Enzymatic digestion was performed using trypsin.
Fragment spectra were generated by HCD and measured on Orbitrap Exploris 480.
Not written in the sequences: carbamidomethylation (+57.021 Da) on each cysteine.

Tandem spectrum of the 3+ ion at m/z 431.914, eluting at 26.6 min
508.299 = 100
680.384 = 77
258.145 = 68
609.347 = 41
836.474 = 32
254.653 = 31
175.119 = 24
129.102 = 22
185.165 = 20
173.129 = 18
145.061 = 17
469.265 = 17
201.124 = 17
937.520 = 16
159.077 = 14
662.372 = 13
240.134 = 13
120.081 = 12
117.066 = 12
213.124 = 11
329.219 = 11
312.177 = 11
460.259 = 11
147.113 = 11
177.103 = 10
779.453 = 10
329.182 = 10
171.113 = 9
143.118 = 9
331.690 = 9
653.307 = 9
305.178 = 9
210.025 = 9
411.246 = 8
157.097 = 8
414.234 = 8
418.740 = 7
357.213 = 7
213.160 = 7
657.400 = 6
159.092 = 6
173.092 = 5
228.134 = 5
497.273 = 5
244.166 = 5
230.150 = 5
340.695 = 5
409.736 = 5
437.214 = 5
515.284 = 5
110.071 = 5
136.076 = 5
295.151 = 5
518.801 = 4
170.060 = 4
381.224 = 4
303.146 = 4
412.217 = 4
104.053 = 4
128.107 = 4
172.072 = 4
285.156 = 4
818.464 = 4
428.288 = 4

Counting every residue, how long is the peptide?
Residues: 13.

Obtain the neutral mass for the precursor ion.
1292.720 Da, the result of (m/z minus 1.00728) times 3.

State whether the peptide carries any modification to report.
No, nothing to report.

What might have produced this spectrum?
SGLVTGVATPVHR
Estimated confidence: very strong, 99%

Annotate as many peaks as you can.
y4 = 508.299; y6 = 680.384; b3 = 258.145; y5 = 609.347; y8 = 836.474; y4++ = 254.653; y1 = 175.119; internal GV-CO = 129.102; internal LV-CO = 185.165; internal VT-CO = 173.129; b2 = 145.061; y9++ = 469.265; internal VT = 201.124; y9 = 937.520; internal TG = 159.077; y6-H2O = 662.372; b3-H2O = 240.134; a2 = 117.066; a4 = 329.219; y2 = 312.177; y9-H2O++ = 460.259; y7 = 779.453; internal TGVA = 329.182; internal GL = 171.113; internal GL-CO = 143.118; y6-H2O++ = 331.690; y5++ = 305.178; y3 = 411.246; internal GV = 157.097; y8++ = 418.740; b4 = 357.213; internal LV = 213.160; internal AT = 173.092; internal GVA = 228.134; b6-H2O = 497.273; a3 = 230.150; y6++ = 340.695; y8-H2O++ = 409.736; b6 = 515.284; imm H = 110.071; y2-NH3 = 295.151; y10++ = 518.801; y7-H2O++ = 381.224; y8-H2O = 818.464

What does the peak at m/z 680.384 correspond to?
Assignment for m/z 680.384: y6, i.e. the last 6 residues (ATPVHR), charge 1+.

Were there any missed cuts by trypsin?
No.

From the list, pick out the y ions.
y1, y2, y3, y4, y5, y6, y7, y8, y9 and y10.